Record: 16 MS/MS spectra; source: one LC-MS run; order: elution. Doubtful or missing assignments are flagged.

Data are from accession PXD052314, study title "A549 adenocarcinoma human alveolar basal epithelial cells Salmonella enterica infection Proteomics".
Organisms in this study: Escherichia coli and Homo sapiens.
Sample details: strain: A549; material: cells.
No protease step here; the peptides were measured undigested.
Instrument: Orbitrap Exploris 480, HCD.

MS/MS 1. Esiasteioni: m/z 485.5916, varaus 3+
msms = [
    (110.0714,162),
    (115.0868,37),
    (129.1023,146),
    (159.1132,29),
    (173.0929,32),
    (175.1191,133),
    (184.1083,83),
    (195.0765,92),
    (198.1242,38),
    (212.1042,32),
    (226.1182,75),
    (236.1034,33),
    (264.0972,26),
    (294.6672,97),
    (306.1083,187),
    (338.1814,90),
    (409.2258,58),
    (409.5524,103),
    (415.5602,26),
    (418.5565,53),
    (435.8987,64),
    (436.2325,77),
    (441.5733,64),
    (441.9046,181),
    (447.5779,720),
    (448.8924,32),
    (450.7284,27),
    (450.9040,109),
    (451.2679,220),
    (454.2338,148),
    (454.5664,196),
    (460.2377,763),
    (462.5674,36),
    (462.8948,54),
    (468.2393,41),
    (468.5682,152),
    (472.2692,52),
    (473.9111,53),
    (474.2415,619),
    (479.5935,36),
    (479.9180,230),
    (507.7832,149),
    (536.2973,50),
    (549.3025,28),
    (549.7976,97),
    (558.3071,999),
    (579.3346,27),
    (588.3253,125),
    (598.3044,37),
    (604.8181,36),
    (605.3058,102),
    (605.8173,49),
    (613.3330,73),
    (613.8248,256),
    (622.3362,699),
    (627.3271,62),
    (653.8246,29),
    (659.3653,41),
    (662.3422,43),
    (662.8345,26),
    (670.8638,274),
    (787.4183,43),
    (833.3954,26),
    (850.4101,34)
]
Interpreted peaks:
175.1191	y1
338.1814	y2
451.2679	y3
588.3253	y4
294.6672	y4^2
659.3653	y5
787.4183	y6
472.2692	y7^2
507.7832	y8^2
558.3071	y9^2
622.3362	y10^2
670.8638	y11^2
447.5779	y11^3
212.1042	b2
549.3025	y9-H2O^2
549.7976	y9-NH3^2
613.3330	y10-H2O^2
613.8248	y10-NH3^2
662.3422	y11-NH3^2
195.0765	b2-NH3
850.4101	b8-NH3
184.1083	a2
479.5935	precursor-H2O^3
479.9180	precursor-NH3^3
173.0929	int(TA)
198.1242	int(PQ-CO)
226.1182	int(PQ)
110.0714	imm H
ID: NPQTARQAHLYR
How sure: 99%

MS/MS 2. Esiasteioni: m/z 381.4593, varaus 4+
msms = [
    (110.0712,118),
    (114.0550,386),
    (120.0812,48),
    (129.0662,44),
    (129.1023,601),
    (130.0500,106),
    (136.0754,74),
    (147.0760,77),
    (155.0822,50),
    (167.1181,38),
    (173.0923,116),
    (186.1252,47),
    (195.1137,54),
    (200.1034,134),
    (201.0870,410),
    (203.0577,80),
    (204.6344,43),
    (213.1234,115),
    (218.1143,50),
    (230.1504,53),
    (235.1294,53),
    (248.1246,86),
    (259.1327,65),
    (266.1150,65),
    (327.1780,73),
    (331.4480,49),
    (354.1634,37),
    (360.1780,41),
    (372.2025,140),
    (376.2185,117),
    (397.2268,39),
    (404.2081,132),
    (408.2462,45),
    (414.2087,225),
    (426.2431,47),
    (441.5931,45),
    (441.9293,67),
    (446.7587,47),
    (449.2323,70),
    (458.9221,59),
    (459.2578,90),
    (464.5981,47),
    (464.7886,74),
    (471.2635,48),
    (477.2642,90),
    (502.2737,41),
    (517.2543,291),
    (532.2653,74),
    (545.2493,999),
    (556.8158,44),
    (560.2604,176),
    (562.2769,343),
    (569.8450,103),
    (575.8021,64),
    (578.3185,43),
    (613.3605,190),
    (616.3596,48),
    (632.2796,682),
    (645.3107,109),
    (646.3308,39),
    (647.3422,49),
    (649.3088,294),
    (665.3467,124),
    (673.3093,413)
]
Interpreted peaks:
147.0760	y1
248.1246	y2
376.2185	y3
477.2642	y4
578.3185	y5
665.3467	y6
397.2268	y7^2
446.7587	y8^2
575.8021	y10^2
464.5981	y12^3
502.2737	b4
129.0662	y1-H2O
130.0500	y1-NH3
459.2578	y4-H2O
647.3422	y6-H2O
ID: MKIEEVKSTTKTQ
How sure: 90%

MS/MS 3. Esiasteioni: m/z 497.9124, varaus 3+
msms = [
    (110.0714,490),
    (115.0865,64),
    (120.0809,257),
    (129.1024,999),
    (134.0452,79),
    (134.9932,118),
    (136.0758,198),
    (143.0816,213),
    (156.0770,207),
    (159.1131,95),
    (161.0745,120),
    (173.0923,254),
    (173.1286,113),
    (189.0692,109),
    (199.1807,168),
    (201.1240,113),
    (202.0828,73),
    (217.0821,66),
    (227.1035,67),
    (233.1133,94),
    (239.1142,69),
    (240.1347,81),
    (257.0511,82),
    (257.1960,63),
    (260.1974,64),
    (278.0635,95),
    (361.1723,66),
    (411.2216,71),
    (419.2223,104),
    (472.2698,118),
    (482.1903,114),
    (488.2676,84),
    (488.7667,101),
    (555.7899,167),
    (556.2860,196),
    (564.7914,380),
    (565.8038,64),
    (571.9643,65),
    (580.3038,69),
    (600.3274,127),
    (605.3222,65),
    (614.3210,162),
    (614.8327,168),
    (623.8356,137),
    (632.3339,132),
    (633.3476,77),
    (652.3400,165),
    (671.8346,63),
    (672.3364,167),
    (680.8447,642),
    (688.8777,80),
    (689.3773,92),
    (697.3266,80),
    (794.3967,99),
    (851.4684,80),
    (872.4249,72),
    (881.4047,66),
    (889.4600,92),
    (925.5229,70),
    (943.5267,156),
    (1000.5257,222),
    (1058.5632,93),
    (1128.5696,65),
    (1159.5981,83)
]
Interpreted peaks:
134.0452	y1
233.1133	y2
361.1723	y3
943.5267	y8
472.2698	y8^2
1058.5632	y9
1159.5981	y10
580.3038	y10^2
652.3400	y12^2
680.8447	y13^2
189.0692	b2
925.5229	y8-H2O
671.8346	y13-H2O^2
672.3364	y13-NH3^2
161.0745	a2
202.0828	int(GGS)
ID: MGGSTDGLRQKQVD
How sure: 99%

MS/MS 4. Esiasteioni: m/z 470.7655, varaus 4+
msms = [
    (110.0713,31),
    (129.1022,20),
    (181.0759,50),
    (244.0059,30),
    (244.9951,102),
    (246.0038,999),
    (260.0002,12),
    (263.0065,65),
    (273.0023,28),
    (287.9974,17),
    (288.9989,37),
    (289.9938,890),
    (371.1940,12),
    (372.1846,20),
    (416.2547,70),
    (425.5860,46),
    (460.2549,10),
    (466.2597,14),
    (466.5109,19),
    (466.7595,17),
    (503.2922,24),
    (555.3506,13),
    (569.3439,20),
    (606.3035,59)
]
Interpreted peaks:
503.2922	y5
606.3035	y6
372.1846	y7^2
569.3439	b10^2
425.5860	b11^3
466.2597	precursor-H2O^4
466.5109	precursor-NH3^4
110.0713	imm H
466.7595	precursor-NH3^4 isotope
ID: GIRRNEKIAVHCTVRGA
How sure: 60%

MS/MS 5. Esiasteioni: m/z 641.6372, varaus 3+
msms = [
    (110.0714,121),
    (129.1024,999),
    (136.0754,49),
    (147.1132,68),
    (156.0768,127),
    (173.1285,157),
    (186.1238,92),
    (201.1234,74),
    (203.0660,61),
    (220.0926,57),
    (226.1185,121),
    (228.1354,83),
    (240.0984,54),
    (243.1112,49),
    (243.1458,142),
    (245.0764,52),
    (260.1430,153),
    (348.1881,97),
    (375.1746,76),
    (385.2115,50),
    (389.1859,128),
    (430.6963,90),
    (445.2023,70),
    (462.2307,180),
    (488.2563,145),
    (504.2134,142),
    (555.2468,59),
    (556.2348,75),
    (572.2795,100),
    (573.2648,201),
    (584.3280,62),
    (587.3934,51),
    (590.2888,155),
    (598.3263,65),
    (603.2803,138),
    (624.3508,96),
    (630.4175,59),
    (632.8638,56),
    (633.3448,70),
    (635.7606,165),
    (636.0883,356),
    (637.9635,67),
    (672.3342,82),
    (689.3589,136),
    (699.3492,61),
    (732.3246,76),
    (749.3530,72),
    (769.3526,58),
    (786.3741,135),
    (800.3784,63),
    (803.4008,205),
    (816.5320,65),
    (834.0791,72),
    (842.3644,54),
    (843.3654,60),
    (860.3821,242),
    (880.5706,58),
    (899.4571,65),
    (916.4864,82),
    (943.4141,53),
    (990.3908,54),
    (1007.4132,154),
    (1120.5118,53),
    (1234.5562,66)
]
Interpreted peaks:
220.0926	y2
348.1881	y3
462.2307	y4
590.2888	y5
689.3589	y6
803.4008	y7
916.4864	y8
260.1430	b2
389.1859	b3
488.2563	b4
603.2803	b5
732.3246	b6
860.3821	b7
430.6963	b7^2
1007.4132	b8
504.2134	b8^2
1120.5118	b9
1234.5562	b10
203.0660	y2-NH3
445.2023	y4-NH3
572.2795	y5-H2O
573.2648	y5-NH3
672.3342	y6-NH3
786.3741	y7-NH3
899.4571	y8-NH3
842.3644	b7-H2O
943.4141	b8-CH4SO
990.3908	b8-NH3
228.1354	int(LN)
243.1112	int(QN)
243.1458	int(NK)
245.0764	int(DE)
ID: MKEVDEQM[+15.9949]LNVQNKNS
How sure: 98%

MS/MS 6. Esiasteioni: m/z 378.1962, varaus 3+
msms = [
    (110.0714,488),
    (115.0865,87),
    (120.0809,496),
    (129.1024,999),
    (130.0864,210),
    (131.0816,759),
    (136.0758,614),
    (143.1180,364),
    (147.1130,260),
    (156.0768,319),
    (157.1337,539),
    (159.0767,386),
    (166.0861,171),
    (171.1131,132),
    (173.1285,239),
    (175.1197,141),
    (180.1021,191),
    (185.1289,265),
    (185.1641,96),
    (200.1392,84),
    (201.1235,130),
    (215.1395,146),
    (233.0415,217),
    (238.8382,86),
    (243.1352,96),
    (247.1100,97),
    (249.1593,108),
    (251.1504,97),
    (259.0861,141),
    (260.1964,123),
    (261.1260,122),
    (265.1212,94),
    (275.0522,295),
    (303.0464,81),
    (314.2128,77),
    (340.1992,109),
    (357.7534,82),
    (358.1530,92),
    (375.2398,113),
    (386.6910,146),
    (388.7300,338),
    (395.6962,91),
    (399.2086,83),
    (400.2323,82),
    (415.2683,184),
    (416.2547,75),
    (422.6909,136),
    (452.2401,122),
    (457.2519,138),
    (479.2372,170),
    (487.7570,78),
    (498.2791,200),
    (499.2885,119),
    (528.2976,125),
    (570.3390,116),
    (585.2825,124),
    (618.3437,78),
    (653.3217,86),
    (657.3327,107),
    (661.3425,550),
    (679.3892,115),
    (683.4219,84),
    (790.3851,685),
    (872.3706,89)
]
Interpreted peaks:
156.0768	y1
399.2086	y3
498.2791	y4
661.3425	y5
790.3851	y6
395.6962	y6^2
452.2401	y7^2
487.7570	y8^2
159.0767	b2
386.6910	y6-H2O^2
131.0816	a2
110.0714	imm H
136.0758	imm Y
ID: SAALEYVRSH
How sure: 99%

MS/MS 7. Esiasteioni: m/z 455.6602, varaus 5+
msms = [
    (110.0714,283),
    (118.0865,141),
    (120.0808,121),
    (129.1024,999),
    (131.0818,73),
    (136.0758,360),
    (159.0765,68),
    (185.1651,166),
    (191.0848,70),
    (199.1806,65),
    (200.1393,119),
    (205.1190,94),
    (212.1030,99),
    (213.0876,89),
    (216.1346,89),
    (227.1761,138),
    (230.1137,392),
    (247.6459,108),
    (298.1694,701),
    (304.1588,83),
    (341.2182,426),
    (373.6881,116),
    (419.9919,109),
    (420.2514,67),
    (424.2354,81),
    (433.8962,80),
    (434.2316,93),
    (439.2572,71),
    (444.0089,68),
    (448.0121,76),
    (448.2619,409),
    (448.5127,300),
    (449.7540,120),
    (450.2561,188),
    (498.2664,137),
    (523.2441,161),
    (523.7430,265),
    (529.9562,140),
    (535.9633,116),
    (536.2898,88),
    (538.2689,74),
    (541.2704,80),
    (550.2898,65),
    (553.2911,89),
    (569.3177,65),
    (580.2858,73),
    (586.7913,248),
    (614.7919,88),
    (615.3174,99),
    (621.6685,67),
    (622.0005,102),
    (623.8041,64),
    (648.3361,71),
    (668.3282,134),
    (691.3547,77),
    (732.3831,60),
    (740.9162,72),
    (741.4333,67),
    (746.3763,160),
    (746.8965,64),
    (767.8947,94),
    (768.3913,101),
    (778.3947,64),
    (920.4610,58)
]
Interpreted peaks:
298.1694	y4^2
538.2689	y8^2
586.7913	y9^2
668.3282	y10^2
732.3831	y11^2
767.8947	y12^2
621.6685	y15^3
200.1393	b2
920.4610	y7-H2O
110.0714	imm H
136.0758	imm Y
622.0005	y15^3 isotope
768.3913	y12^2 isotope
ID: AKLVSKIAKYPHVEDYRRT
How sure: 90%

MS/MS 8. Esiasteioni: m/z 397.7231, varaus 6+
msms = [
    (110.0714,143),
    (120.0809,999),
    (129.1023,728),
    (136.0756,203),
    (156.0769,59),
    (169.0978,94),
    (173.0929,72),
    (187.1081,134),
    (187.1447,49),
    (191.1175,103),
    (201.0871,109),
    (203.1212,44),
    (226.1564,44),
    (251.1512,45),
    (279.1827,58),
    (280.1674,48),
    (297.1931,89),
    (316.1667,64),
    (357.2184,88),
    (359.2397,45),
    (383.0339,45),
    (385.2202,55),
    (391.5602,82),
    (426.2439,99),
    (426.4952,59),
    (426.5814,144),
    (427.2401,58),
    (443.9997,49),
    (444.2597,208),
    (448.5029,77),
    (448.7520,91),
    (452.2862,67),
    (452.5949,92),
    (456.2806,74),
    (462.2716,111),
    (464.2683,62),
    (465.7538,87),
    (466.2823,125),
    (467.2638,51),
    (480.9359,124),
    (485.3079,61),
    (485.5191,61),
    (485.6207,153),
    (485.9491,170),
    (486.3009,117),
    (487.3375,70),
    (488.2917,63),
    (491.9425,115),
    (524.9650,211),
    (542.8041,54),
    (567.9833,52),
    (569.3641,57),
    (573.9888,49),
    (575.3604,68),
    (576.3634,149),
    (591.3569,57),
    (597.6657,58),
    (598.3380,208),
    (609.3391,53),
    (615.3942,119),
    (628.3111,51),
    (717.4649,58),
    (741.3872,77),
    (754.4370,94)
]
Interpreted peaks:
598.3380	y5
754.4370	y7
542.8041	y10^2
573.9888	y15^3
597.6657	y16^3
226.1564	b2
297.1931	b3
444.2597	b4
129.1023	y1-H2O
279.1827	b3-H2O
280.1674	b3-NH3
426.2439	b4-H2O
427.2401	b4-NH3
741.3872	b13-H2O^2
316.1667	int(PAF)
110.0714	imm H
120.0809	imm F
ID: KPAFFAEKLHQAMKGVGTRHK
How sure: 90%

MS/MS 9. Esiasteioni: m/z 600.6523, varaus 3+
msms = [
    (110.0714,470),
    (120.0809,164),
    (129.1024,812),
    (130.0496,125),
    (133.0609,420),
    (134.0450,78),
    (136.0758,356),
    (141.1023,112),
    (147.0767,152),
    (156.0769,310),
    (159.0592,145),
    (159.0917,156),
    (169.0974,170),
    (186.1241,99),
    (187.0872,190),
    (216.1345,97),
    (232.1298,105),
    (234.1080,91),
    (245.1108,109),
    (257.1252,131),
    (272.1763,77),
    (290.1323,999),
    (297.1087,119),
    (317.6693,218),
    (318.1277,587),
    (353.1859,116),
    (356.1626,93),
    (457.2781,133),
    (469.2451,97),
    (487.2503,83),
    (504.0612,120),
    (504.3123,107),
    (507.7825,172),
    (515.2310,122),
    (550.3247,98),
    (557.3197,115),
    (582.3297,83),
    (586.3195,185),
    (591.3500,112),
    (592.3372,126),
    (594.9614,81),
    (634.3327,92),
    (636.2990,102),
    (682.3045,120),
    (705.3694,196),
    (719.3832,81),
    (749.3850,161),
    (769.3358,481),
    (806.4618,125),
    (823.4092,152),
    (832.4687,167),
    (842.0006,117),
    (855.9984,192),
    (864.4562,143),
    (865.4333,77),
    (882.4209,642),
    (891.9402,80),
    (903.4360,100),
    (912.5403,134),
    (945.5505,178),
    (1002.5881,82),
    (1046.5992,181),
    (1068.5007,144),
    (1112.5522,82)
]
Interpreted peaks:
133.0609	y1
232.1298	y2
169.0974	b2
634.3327	b6
317.6693	b6^2
705.3694	b7
353.1859	b7^2
1112.5522	b10
141.1023	a2
110.0714	imm H
120.0809	imm F
136.0758	imm Y
ID: PAVTQHAPYFKGTAVVN
How sure: 90%
Probably mixed in: MWISKQEYD (2+), giving y1 134.0450, y2 297.1087, b2 318.1277, y5 682.3045, y6 769.3358, y7 882.4209, b7 903.4360, y8 1068.5007

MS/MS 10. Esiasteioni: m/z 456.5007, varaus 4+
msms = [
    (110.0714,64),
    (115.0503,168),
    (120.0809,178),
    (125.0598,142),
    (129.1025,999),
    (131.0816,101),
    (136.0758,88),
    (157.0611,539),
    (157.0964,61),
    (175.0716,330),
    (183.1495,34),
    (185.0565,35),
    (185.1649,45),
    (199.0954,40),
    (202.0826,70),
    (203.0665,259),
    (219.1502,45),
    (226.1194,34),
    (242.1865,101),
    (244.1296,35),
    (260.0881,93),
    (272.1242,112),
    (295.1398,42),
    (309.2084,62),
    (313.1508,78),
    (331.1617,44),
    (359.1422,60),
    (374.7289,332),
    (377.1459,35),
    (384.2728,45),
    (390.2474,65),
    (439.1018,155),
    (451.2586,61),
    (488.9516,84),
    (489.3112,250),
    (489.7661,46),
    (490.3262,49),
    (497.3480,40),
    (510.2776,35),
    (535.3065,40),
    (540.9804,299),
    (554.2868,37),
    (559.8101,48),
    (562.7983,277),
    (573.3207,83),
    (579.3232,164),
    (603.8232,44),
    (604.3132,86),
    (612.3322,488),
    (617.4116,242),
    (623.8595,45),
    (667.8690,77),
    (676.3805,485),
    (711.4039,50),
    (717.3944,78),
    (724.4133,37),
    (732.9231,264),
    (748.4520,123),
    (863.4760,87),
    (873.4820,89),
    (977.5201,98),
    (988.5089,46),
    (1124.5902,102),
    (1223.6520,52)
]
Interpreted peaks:
390.2474	y3
489.3112	y4
617.4116	y5
309.2084	y5^2
748.4520	y6
374.7289	y6^2
863.4760	y7
977.5201	y8
1124.5902	y9
562.7983	y9^2
1223.6520	y10
612.3322	y10^2
676.3805	y11^2
451.2586	y11^3
732.9231	y12^2
488.9516	y12^3
540.9804	y14^3
579.3232	y15^3
203.0665	b2
260.0881	b3
573.3207	b15^3
554.2868	y9-NH3^2
603.8232	y10-NH3^2
667.8690	y11-NH3^2
724.4133	y12-NH3^2
185.0565	b2-H2O
175.0716	a2
129.1025	int(GV-CO)
157.0964	int(GV)
242.1865	int(IK)
272.1242	int(DGV)
377.1459	int(FND)
384.2728	int(KVR)
120.0809	imm F
ID: SDGVIKVFNDMKVRKS
How sure: 99%

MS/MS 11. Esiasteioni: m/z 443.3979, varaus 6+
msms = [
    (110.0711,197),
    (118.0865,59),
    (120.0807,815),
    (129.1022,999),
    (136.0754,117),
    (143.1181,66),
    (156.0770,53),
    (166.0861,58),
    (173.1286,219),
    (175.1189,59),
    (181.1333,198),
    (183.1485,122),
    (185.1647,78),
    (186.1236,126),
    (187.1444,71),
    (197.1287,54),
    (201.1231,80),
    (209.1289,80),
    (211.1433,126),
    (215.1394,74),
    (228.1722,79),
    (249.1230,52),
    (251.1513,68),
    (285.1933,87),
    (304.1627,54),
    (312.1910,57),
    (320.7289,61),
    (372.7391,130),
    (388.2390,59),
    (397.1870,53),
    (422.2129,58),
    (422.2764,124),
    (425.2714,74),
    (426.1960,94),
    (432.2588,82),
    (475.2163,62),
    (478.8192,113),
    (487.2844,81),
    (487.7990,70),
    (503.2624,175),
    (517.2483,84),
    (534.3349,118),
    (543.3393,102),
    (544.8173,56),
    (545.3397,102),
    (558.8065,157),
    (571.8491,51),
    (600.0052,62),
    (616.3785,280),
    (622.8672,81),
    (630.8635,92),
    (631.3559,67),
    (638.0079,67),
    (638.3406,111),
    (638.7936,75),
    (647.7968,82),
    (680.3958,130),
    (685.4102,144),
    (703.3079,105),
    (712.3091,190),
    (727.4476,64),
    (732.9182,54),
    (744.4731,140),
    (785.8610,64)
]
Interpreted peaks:
175.1189	y1
304.1627	y2
432.2588	y3
545.3397	y4
616.3785	y5
744.4731	y6
372.7391	y6^2
422.2764	y7^2
478.8192	y8^2
543.3393	y9^2
517.2483	b8^2
647.7968	b11^2
712.3091	b12^2
475.2163	b12^3
785.8610	b13^2
727.4476	y6-NH3
534.3349	y9-H2O^2
638.7936	b11-H2O^2
703.3079	b12-H2O^2
228.1722	int(VK)
110.0711	imm H
120.0807	imm F
136.0754	imm Y
ID: RKEGYDFHSSSEFEIVKAIKER
How sure: 99%

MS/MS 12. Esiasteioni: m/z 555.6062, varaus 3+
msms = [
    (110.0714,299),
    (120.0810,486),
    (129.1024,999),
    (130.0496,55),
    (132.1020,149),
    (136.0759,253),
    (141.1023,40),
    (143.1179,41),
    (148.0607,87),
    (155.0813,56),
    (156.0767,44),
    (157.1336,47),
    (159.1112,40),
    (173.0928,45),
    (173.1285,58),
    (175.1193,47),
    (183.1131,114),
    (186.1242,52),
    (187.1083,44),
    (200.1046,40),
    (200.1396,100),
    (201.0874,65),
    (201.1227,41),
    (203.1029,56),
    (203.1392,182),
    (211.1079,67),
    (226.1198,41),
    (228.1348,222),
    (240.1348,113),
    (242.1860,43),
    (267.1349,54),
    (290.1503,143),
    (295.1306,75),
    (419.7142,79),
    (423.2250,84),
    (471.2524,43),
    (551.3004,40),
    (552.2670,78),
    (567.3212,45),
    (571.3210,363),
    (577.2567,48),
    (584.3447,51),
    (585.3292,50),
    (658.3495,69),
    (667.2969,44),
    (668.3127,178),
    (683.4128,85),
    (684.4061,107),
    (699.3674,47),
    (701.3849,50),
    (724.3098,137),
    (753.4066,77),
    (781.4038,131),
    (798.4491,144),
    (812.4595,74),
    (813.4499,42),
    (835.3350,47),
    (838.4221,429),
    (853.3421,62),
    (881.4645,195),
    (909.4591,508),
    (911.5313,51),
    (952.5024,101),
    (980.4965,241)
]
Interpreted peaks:
148.0607	y1
295.1306	y2
423.2250	y3
552.2670	y4
667.2969	y5
724.3098	y6
228.1348	b2
584.3447	b5
683.4128	b6
812.4595	b7
471.2524	b8^2
130.0496	y1-H2O
211.1079	b2-NH3
567.3212	b5-NH3
980.4965	b9-H2O
200.1396	a2
120.0810	imm F
ID: LNLKDVEEGDEKFE
How sure: 99%

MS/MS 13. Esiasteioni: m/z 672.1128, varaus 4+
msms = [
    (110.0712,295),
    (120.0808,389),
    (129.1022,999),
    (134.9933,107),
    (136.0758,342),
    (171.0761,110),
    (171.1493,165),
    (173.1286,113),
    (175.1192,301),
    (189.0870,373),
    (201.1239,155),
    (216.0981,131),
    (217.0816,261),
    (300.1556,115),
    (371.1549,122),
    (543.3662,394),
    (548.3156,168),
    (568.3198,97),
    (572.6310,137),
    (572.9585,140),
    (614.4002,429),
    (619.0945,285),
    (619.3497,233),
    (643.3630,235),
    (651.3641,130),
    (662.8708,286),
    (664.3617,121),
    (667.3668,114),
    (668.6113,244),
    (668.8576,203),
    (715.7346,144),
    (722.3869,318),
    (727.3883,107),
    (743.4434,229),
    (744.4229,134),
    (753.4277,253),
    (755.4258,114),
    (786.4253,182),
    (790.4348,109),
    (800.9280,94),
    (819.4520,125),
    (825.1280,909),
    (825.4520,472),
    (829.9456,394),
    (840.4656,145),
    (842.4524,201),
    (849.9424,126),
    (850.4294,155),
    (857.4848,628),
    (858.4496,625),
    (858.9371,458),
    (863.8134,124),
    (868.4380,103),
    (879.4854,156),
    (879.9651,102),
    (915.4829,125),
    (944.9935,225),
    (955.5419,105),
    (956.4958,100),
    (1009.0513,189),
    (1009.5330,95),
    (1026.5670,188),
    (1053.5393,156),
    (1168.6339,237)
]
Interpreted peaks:
543.3662	y5
614.4002	y6
743.4434	y7
857.4848	y8
568.3198	b5
643.3630	b11^2
800.9280	b14^2
858.4496	b15^2
572.6310	b15^3
840.4656	y8-NH3
120.0808	imm F
ID: RAKPDFKELTVSNNDINEAGVRVL
How sure: 90%

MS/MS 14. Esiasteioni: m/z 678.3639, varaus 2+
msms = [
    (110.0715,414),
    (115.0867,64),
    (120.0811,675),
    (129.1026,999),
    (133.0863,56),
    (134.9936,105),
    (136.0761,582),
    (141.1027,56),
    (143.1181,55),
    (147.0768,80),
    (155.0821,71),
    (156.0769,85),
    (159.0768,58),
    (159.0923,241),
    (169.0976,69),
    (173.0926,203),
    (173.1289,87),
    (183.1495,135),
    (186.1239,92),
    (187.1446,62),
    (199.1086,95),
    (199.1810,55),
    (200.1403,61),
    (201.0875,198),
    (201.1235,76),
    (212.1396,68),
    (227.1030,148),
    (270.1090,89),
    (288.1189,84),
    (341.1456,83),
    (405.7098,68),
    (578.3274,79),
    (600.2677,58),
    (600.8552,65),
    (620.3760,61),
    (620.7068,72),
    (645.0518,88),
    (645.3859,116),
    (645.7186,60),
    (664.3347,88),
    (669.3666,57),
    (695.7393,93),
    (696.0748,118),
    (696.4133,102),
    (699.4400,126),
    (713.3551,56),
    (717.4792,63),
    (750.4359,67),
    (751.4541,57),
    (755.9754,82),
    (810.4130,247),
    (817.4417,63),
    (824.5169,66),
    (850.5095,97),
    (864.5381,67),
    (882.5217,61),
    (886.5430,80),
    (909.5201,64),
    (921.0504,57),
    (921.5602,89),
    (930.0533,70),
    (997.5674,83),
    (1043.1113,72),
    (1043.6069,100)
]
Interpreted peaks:
850.5095	y7
997.5674	y8
578.3274	y10^2
201.0875	b2
288.1189	b3
270.1090	b3-H2O
341.1456	b4-H2O
173.0926	a2
669.3666	precursor-H2O^2
120.0811	imm F
ID: AESAFSFKKLLD
How sure: 90%

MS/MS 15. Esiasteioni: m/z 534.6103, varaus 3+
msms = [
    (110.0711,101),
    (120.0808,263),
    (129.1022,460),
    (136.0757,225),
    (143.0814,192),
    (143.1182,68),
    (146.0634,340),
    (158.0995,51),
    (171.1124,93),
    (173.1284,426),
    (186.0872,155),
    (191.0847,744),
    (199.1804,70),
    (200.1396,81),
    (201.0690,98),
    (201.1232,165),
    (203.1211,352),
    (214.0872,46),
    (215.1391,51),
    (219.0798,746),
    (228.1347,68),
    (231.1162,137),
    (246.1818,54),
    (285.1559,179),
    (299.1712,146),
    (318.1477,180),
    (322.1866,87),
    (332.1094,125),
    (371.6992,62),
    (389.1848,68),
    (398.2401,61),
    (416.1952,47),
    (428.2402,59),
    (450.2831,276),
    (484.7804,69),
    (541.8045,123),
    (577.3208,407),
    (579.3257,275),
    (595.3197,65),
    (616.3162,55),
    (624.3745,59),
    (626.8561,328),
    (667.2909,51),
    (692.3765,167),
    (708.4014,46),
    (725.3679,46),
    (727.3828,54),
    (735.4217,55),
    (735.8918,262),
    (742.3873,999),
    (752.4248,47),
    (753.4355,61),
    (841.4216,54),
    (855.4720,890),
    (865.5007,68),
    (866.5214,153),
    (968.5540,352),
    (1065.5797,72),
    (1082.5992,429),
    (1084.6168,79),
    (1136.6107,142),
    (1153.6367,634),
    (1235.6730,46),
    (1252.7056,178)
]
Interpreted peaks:
322.1866	y2
450.2831	y3
579.3257	y4
742.3873	y5
371.6992	y5^2
855.4720	y6
428.2402	y6^2
968.5540	y7
484.7804	y7^2
1082.5992	y8
541.8045	y8^2
1153.6367	y9
577.3208	y9^2
1252.7056	y10
626.8561	y10^2
692.3765	y11^2
735.8918	y12^2
219.0798	b2
725.3679	y5-NH3
1065.5797	y8-NH3
1136.6107	y9-NH3
1235.6730	y10-NH3
727.3828	y12-NH3^2
201.0690	b2-H2O
332.1094	b3-H2O
191.0847	a2
143.1182	int(VA-CO)
171.1124	int(VA)
186.0872	int(AN)
200.1396	int(NL-CO)
203.1211	int(MV-CO)
228.1347	int(NL)
231.1162	int(MV)
285.1559	int(VAN)
299.1712	int(ANL)
318.1477	int(SMV)
389.1848	int(SMVA)
398.2401	int(VANL)
416.1952	int(MVAN)
120.0808	imm F
136.0757	imm Y
ID: MSMVANLLYEKRF
How sure: 99%

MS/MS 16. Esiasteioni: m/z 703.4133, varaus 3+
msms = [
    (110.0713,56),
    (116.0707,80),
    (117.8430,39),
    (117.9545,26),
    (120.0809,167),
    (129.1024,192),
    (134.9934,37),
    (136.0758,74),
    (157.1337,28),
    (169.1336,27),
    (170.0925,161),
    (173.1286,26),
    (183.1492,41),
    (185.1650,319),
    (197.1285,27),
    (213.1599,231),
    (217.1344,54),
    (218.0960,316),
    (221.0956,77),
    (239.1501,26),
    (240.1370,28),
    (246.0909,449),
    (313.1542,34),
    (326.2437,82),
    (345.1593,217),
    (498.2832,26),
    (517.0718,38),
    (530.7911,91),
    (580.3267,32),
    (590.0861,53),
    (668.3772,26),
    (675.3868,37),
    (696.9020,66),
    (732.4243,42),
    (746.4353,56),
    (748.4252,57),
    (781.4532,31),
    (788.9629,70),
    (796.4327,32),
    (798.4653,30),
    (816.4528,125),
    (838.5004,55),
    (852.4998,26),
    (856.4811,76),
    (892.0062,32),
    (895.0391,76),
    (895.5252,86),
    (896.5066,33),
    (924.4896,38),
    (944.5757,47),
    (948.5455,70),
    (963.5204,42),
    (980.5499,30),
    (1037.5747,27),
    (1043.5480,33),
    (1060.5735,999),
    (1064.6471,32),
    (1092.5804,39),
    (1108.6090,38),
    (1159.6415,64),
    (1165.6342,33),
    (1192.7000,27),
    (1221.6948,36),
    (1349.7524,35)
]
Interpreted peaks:
221.0956	y2
675.3868	y6
856.4811	y15^2
892.0062	y16^2
948.5455	y17^2
213.1599	b2
326.2437	b3
1064.6471	b10
1192.7000	b11
781.4532	b14^2
895.0391	b16^2
944.5757	b17^2
748.4252	y13-H2O^2
185.1650	a2
668.3772	int(PTRELA)
ID: LVLAPTRELAQQIQKVVMA
How sure: 99%
Probably mixed in: NMVPFPRLHFF (2+), giving b2 246.0909, y2 313.1542, b3 345.1593, y6 816.4528, y7 963.5204, y8 1060.5735, b9 1092.5804, y9 1159.6415